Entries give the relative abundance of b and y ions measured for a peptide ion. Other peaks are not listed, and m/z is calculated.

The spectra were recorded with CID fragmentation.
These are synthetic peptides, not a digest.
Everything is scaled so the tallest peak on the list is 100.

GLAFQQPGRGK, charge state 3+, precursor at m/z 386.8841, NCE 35
147.113 1 "y(1)"
171.113 9 "b(2)"
204.134 1 "y(2)"
242.150 2 "b(3)"
257.658 1 "y(5)²⁺"
321.688 1 "y(6)²⁺"
360.235 1 "y(3)"
417.257 1 "y(4)"
459.251 16 "y(8)²⁺"
478.259 1 "b(9)²⁺"
494.770 100 "y(9)²⁺"
506.770 1 "b(10)²⁺"
514.310 1 "y(5)"
517.277 1 "b(5)"
551.312 1 "y(10)²⁺"
642.368 1 "y(6)"
645.336 1 "b(6)"
742.388 1 "b(7)"

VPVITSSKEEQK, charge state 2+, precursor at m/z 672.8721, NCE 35
197.128 5 "b(2)"
275.171 5 "y(2)"
296.197 9 "b(3)"
404.214 2 "y(3)"
409.281 9 "b(4)"
418.211 1 "y(7)²⁺"
468.735 3 "y(8)²⁺"
471.269 1 "b(9)²⁺"
510.329 5 "b(5)"
525.277 12 "y(9)²⁺"
533.257 9 "y(4)"
535.790 1 "b(10)²⁺"
574.812 15 "y(10)²⁺"
597.361 2 "b(6)"
599.819 2 "b(11)²⁺"
623.338 100 "y(11)²⁺"
661.352 4 "y(5)"
684.393 1 "b(7)"
748.384 10 "y(6)"
812.488 4 "b(8)"
835.416 24 "y(7)"
936.463 56 "y(8)"
941.530 7 "b(9)"
1049.547 29 "y(9)"
1070.573 18 "b(10)"
1148.616 16 "y(10)"
1198.631 8 "b(11)"
1245.668 1 "y(11)"

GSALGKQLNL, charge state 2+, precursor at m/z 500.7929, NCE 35
145.061 1 "b(2)"
216.098 11 "b(3)"
246.145 30 "y(2)"
308.195 1 "y(5)²⁺"
321.682 1 "b(7)²⁺"
329.182 34 "b(4)"
336.706 1 "y(6)²⁺"
359.229 6 "y(3)"
378.224 6 "b(8)²⁺"
386.203 8 "b(5)"
393.248 14 "y(7)²⁺"
428.766 22 "y(8)²⁺"
435.246 80 "b(9)²⁺"
472.282 2 "y(9)²⁺"
487.287 5 "y(4)"
514.298 5 "b(6)"
615.382 11 "y(5)"
642.357 10 "b(7)"
672.404 100 "y(6)"
755.441 60 "b(8)"
785.488 14 "y(7)"
856.525 4 "y(8)"
869.484 14 "b(9)"

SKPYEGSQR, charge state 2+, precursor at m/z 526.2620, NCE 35
175.119 1 "y(1)"
216.134 17 "b(2)"
224.119 1 "y(4)²⁺"
303.150 1 "b(5)²⁺"
303.178 1 "y(2)"
313.187 1 "b(3)"
331.661 1 "b(6)²⁺"
370.172 1 "y(6)²⁺"
375.177 1 "b(7)²⁺"
390.210 1 "y(3)"
418.698 33 "y(7)²⁺"
439.206 1 "b(8)²⁺"
447.231 5 "y(4)"
476.250 1 "b(4)"
482.746 1 "y(8)²⁺"
576.274 3 "y(5)"
605.293 1 "b(5)"
662.314 1 "b(6)"
739.337 3 "y(6)"
749.346 1 "b(7)"
836.390 100 "y(7)"
877.405 1 "b(8)"

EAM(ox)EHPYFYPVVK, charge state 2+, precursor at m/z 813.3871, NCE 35
246.181 3 "y(2)"
345.250 1 "y(3)"
348.122 1 "b(3)"
356.142 1 "b(6)²⁺"
442.302 17 "y(4)"
458.252 1 "y(7)²⁺"
477.165 1 "b(4)"
506.779 1 "y(8)²⁺"
511.208 1 "b(8)²⁺"
575.308 5 "y(9)²⁺"
592.740 2 "b(9)²⁺"
605.366 9 "y(5)"
614.224 27 "b(5)"
639.830 1 "y(10)²⁺"
641.266 6 "b(10)²⁺"
690.800 5 "b(11)²⁺"
711.277 2 "b(6)"
713.347 10 "y(11)²⁺"
740.334 5 "b(12)²⁺"
748.866 12 "y(12)²⁺"
752.434 7 "y(6)"
874.340 3 "b(7)"
915.497 5 "y(7)"
1012.550 100 "y(8)"
1021.408 9 "b(8)"
1149.609 15 "y(9)"
1184.472 25 "b(9)"
1278.652 5 "y(10)"
1281.525 1 "b(10)"
1380.593 14 "b(11)"
1425.687 1 "y(11)"
1479.661 11 "b(12)"
1496.724 1 "y(12)"

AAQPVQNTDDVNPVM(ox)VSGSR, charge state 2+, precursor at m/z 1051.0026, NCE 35
319.172 2 "y(3)"
368.193 1 "b(4)"
406.204 10 "y(4)"
467.261 2 "b(5)"
505.273 7 "y(5)"
531.274 1 "y(10)²⁺"
588.788 4 "y(11)²⁺"
595.320 4 "b(6)"
646.301 1 "y(12)²⁺"
652.308 10 "y(6)"
709.363 2 "b(7)"
751.377 1 "y(7)"
810.410 3 "b(8)"
817.876 2 "y(15)²⁺"
848.429 59 "y(8)"
867.410 1 "y(16)²⁺"
915.936 100 "y(17)²⁺"
925.437 6 "b(9)"
962.472 51 "y(9)"
979.965 21 "y(18)²⁺"
1015.484 1 "y(19)²⁺"
1040.464 3 "b(10)"
1061.541 7 "y(10)"
1139.533 20 "b(11)"
1176.568 10 "y(11)"
1253.576 25 "b(12)"
1291.595 10 "y(12)"
1350.628 1 "b(13)"
1392.642 12 "y(13)"
1449.697 6 "b(14)"
1506.685 18 "y(14)"
1596.732 5 "b(15)"
1634.744 10 "y(15)"
1695.801 12 "b(16)"
1733.812 1 "y(16)"
1782.833 4 "b(17)"
1830.865 11 "y(17)"
1839.854 1 "b(18)"
1926.886 1 "b(19)"
1958.924 1 "y(18)"

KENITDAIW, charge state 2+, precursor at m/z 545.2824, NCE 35
205.097 38 "y(1)"
243.140 1 "b(4)²⁺"
258.145 1 "b(2)"
293.663 1 "b(5)²⁺"
318.181 5 "y(2)"
351.177 1 "b(6)²⁺"
372.188 1 "b(3)"
386.695 2 "b(7)²⁺"
389.218 1 "y(3)"
443.237 5 "b(8)²⁺"
485.272 10 "b(4)"
504.245 3 "y(4)"
586.320 4 "b(5)"
605.293 7 "y(5)"
701.346 3 "b(6)"
718.377 1 "y(6)"
772.384 12 "b(7)"
832.420 1 "y(7)"
885.468 100 "b(8)"
961.463 1 "y(8)"

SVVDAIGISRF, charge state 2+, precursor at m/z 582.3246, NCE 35
166.086 6 "y(1)"
187.108 8 "b(2)"
286.176 8 "b(3)"
290.166 1 "y(5)²⁺"
322.187 30 "y(2)"
382.227 1 "y(7)²⁺"
401.203 5 "b(4)"
409.219 61 "y(3)"
439.740 1 "y(8)²⁺"
472.240 18 "b(5)"
489.274 15 "y(9)²⁺"
499.785 100 "b(10)²⁺"
522.303 24 "y(4)"
579.325 1 "y(5)"
585.324 2 "b(6)"
642.346 17 "b(7)"
692.409 28 "y(6)"
755.430 43 "b(8)"
763.446 8 "y(7)"
842.462 24 "b(9)"
878.473 15 "y(8)"
977.541 17 "y(9)"
998.563 82 "b(10)"

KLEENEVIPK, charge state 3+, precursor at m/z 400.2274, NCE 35
122.586 1 "y(2)²⁺"
147.113 3 "y(1)"
179.128 2 "y(3)²⁺"
186.118 1 "b(3)²⁺"
228.663 14 "y(4)²⁺"
242.186 4 "b(2)"
244.166 38 "y(2)"
250.639 1 "b(4)²⁺"
293.184 3 "y(5)²⁺"
307.661 6 "b(5)²⁺"
350.205 4 "y(6)²⁺"
357.250 100 "y(3)"
371.229 14 "b(3)"
372.182 54 "b(6)²⁺"
414.727 3 "y(7)²⁺"
421.716 45 "b(7)²⁺"
456.318 73 "y(4)"
478.258 17 "b(8)²⁺"
479.248 3 "y(8)²⁺"
500.271 10 "b(4)"
526.785 1 "b(9)²⁺"
535.790 1 "y(9)²⁺"
585.361 6 "y(5)"
614.314 9 "b(5)"
699.404 1 "y(6)"
743.357 30 "b(6)"
828.446 1 "y(7)"
842.425 5 "b(7)"
955.509 1 "b(8)"

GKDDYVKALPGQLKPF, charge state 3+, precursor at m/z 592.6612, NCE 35
166.086 1 "y(1)"
186.124 6 "b(2)"
196.121 1 "y(3)²⁺"
252.663 1 "y(4)²⁺"
263.139 34 "y(2)"
290.124 1 "b(5)²⁺"
301.151 4 "b(3)"
316.692 1 "y(5)²⁺"
339.658 1 "b(6)²⁺"
345.203 1 "y(6)²⁺"
391.234 5 "y(3)"
403.706 2 "b(7)²⁺"
416.178 8 "b(4)"
439.224 5 "b(8)²⁺"
450.271 5 "y(8)²⁺"
485.790 1 "y(9)²⁺"
504.318 4 "y(4)"
544.293 6 "b(10)²⁺"
549.837 8 "y(10)²⁺"
572.803 2 "b(11)²⁺"
579.241 4 "b(5)"
599.371 4 "y(11)²⁺"
632.377 3 "y(5)"
636.833 5 "b(12)²⁺"
678.309 26 "b(6)"
680.903 13 "y(12)²⁺"
689.398 12 "y(6)"
693.375 12 "b(13)²⁺"
738.417 27 "y(13)²⁺"
757.422 52 "b(14)²⁺"
786.451 99 "y(7)"
795.930 100 "y(14)²⁺"
806.404 24 "b(7)"
877.441 6 "b(8)"
899.535 5 "y(8)"
970.572 7 "y(9)"
990.525 41 "b(9)"
1087.578 1 "b(10)"
1098.667 3 "y(10)"
1144.600 1 "b(11)"
1197.735 1 "y(11)"
1272.658 1 "b(12)"
1385.742 1 "b(13)"

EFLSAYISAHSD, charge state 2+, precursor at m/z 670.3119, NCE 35
221.077 2 "y(2)"
277.118 17 "b(2)"
315.148 3 "y(6)²⁺"
358.136 5 "y(3)"
390.202 3 "b(3)"
429.173 6 "y(4)"
432.198 2 "y(8)²⁺"
477.234 5 "b(4)"
516.205 35 "y(5)"
532.256 9 "y(10)²⁺"
548.271 7 "b(5)"
560.277 2 "b(10)²⁺"
603.793 100 "b(11)²⁺"
605.791 7 "y(11)²⁺"
629.289 18 "y(6)"
711.335 5 "b(6)"
792.352 22 "y(7)"
824.419 9 "b(7)"
863.389 11 "y(8)"
911.451 5 "b(8)"
950.421 12 "y(9)"
982.488 1 "b(9)"
1063.505 10 "y(10)"
1119.547 2 "b(10)"
1206.579 1 "b(11)"
1210.574 1 "y(11)"

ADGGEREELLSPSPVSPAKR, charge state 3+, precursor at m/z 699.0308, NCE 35
244.093 3 "b(3)"
279.672 3 "y(5)²⁺"
301.114 1 "b(4)"
303.214 2 "y(2)"
329.206 2 "y(6)²⁺"
358.154 1 "b(7)²⁺"
374.251 1 "y(3)"
377.732 64 "y(7)²⁺"
421.248 10 "y(8)²⁺"
430.157 1 "b(5)"
469.775 76 "y(9)²⁺"
471.304 25 "y(4)"
479.217 7 "b(9)²⁺"
513.291 76 "y(10)²⁺"
535.759 10 "b(10)²⁺"
558.336 48 "y(5)"
569.833 6 "y(11)²⁺"
579.275 23 "b(11)²⁺"
586.258 6 "b(6)"
626.375 8 "y(12)²⁺"
627.802 14 "b(12)²⁺"
657.404 13 "y(6)"
671.318 19 "b(13)²⁺"
690.896 14 "y(13)²⁺"
715.301 4 "b(7)"
719.844 1 "b(14)²⁺"
754.457 100 "y(7)"
755.417 48 "y(14)²⁺"
769.378 1 "b(15)²⁺"
833.468 4 "y(15)²⁺"
841.489 34 "y(8)"
844.343 13 "b(8)"
861.421 3 "b(17)²⁺"
896.939 3 "b(18)²⁺"
926.500 2 "y(17)²⁺"
938.542 96 "y(9)"
955.010 4 "y(18)²⁺"
957.427 27 "b(9)"
960.987 3 "b(19)²⁺"
1012.524 1 "y(19)²⁺"
1025.574 28 "y(10)"
1070.511 60 "b(10)"
1138.658 2 "y(11)"
1157.543 91 "b(11)"
1251.742 1 "y(12)"
1254.596 1 "b(12)"
1341.628 10 "b(13)"
1380.785 1 "y(13)"
1537.749 1 "b(15)"

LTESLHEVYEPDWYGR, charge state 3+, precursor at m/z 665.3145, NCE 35
198.106 1 "y(3)²⁺"
215.139 2 "b(2)"
232.140 4 "y(2)"
291.145 1 "y(4)²⁺"
341.182 1 "b(6)²⁺"
344.182 1 "b(3)"
348.659 1 "y(5)²⁺"
395.204 13 "y(3)"
397.185 100 "y(6)²⁺"
405.703 2 "b(7)²⁺"
431.214 1 "b(4)"
455.237 5 "b(8)²⁺"
461.706 5 "y(7)²⁺"
536.769 12 "b(9)²⁺"
543.238 7 "y(8)²⁺"
581.283 18 "y(4)"
592.772 23 "y(9)²⁺"
601.290 59 "b(10)²⁺"
649.817 5 "b(11)²⁺"
657.293 1 "y(10)²⁺"
681.357 1 "b(6)"
696.310 13 "y(5)"
707.330 1 "b(12)²⁺"
725.823 1 "y(11)²⁺"
782.365 2 "y(12)²⁺"
793.363 92 "y(6)"
800.370 6 "b(13)²⁺"
810.399 2 "b(7)"
825.881 6 "y(13)²⁺"
881.902 10 "b(14)²⁺"
890.402 34 "y(14)²⁺"
909.468 16 "b(8)"
910.412 9 "b(15)²⁺"
922.405 11 "y(7)"
940.926 7 "y(15)²⁺"
1072.531 12 "b(9)"
1085.469 7 "y(8)"
1184.537 1 "y(9)"
1201.573 33 "b(10)"
1313.580 1 "y(10)"
1413.653 1 "b(12)"

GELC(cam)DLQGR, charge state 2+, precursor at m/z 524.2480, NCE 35
175.119 2 "y(1)"
187.071 9 "b(2)"
232.140 28 "y(2)"
237.145 1 "y(4)²⁺"
300.155 12 "b(3)"
360.199 24 "y(3)"
374.674 5 "y(6)²⁺"
431.216 100 "y(7)²⁺"
460.186 14 "b(4)"
473.283 14 "y(4)"
495.737 7 "y(8)²⁺"
575.213 8 "b(5)"
588.310 35 "y(5)"
688.297 15 "b(6)"
748.341 57 "y(6)"
816.356 25 "b(7)"
861.425 22 "y(7)"
873.377 3 "b(8)"